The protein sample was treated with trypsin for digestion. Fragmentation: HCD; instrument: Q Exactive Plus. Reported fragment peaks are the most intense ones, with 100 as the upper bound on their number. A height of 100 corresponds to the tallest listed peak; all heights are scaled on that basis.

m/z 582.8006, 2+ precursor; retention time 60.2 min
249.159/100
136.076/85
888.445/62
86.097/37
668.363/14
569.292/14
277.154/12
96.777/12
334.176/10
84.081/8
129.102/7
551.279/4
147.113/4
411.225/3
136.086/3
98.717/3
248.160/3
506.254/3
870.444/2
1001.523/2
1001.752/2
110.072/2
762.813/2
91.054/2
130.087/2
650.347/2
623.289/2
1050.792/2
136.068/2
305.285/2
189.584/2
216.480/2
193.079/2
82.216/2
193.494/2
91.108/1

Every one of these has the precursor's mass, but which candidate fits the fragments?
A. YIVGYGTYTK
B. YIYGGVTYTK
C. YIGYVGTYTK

Final answer: C, YIGYVGTYTK. For the b and y ions, the match counts are 7 for A, 7 for B and 9 for C.

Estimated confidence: 0.99
Assigned peaks:
- 147.11: y1
- 248.16: y2
- 411.23: y3
- 569.29: y5
- 668.36: y6
- 888.45: y8
- 1001.52: y9
- 277.15: b2
- 334.18: b3
- 129.10: y1-H2O
- 130.09: y1-NH3
- 551.28: y5-H2O
- 650.35: y6-H2O
- 870.44: y8-H2O
- 249.16: a2
- 84.08: imm K-NH3
- 86.10: imm L/I
- 136.08: imm Y